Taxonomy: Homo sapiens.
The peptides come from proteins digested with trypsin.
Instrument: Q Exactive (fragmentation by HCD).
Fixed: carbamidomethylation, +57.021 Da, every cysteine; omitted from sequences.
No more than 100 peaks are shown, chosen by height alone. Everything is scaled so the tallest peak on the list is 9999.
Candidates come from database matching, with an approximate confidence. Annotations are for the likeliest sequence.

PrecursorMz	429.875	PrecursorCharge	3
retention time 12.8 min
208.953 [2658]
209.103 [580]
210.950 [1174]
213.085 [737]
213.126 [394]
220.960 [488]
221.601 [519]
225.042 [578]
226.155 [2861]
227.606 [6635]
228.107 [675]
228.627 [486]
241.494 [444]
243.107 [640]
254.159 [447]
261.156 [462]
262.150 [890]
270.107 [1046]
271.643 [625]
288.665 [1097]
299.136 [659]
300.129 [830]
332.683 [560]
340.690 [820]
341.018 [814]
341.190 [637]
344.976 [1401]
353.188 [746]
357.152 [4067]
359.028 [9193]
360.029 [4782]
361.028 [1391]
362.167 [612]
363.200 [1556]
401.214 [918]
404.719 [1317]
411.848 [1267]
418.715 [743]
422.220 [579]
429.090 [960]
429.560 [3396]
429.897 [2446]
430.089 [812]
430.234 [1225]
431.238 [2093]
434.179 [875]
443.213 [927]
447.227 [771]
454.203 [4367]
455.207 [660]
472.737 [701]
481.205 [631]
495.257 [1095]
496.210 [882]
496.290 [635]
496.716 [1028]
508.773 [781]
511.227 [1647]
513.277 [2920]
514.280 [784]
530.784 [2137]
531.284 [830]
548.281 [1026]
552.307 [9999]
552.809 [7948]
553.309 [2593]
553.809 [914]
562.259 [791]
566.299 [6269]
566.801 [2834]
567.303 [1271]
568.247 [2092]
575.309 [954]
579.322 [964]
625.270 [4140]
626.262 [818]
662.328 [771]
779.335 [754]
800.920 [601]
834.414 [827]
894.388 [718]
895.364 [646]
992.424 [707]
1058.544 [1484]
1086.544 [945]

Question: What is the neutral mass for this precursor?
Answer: It is 1286.603 Da, since (m/z − 1.00728) × 3 gives that value.

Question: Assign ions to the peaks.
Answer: [(227.606, "y5^2"), (566.299, "b6"), (454.203, "y5"), (625.270, "y8"), (357.152, "y4"), (568.247, "y7"), (511.227, "y6"), (567.303, "b6 M+1"), (495.257, "internal-PKPDG"), (270.107, "internal-PDG"), (496.716, "y12^2 M+1"), (548.281, "b6-H2O"), (496.210, "y12^2"), (300.129, "y3"), (834.414, "b10"), (779.335, "y10"), (894.388, "y11"), (228.107, "y5^2 M+1"), (455.207, "y5 M+1"), (299.136, "internal-PGGS"), (243.107, "y2"), (481.205, "internal-PDGPGG")]

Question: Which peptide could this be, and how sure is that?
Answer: APKPDGPGGGPGGSH
Match confidence: 0.99

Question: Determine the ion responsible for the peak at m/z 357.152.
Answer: The ion observed at m/z 357.152 is y4. It represents the last 4 residues (GGSH), charge 1+.

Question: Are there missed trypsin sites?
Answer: There are none.